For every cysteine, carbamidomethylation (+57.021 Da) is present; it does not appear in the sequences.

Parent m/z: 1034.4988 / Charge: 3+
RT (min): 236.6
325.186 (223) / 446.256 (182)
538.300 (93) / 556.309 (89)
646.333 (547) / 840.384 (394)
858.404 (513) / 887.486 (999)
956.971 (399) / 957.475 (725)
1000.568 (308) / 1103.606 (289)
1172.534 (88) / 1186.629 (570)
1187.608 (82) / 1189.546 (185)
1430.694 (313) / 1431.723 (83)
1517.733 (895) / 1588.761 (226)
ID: GLNTAVGDEGGFAPNLASN(deam)EDALGAIAEAVEK
Confidence: 85%
Close rivals: none found
Elemental formula: C132H209N35O51
Intensity explained: 87%
Backbone bonds with an ion: 10 of 31
Protein match: Enolase (eno, Q88MF9)
Organism: Pseudomonas putida
Measured neutral mass: 3100.475 Da
Residues the ladder does not order: G1-V6, G7-A13, P14-L16, N19-E20, D21-A22, G24-I26, A27-E28, A29-K32
What each peak is:
m/z 325.186: PNL internal
m/z 446.256: y(4)
m/z 538.300: b(6)-18
m/z 556.309: b(6)
m/z 646.333: y(6)
m/z 840.384: b(9)-17
m/z 887.486: y(9)
m/z 956.971: y(19)^2
m/z 957.475: y(19)^2 isotope
m/z 1000.568: y(10)
m/z 1172.534: b(13)-17
m/z 1186.629: y(12)
m/z 1189.546: b(13)
m/z 1430.694: y(14)
m/z 1517.733: y(15)
m/z 1588.761: y(16)

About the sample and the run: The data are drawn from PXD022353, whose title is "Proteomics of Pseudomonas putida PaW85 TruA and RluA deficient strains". The sample originates from Pseudomonas putida KT2440. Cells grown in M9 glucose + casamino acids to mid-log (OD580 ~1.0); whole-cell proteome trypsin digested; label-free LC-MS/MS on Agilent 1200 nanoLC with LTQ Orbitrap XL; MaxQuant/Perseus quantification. Conditions of this sample: strain: PaW85 (KT2440 isogenic); material: whole cells; genotype: rluA deletion; medium: M9 glucose + casamino acids; time: mid-log phase. Enzymatic digestion was performed using trypsin. MS/MS acquired on LTQ Orbitrap XL.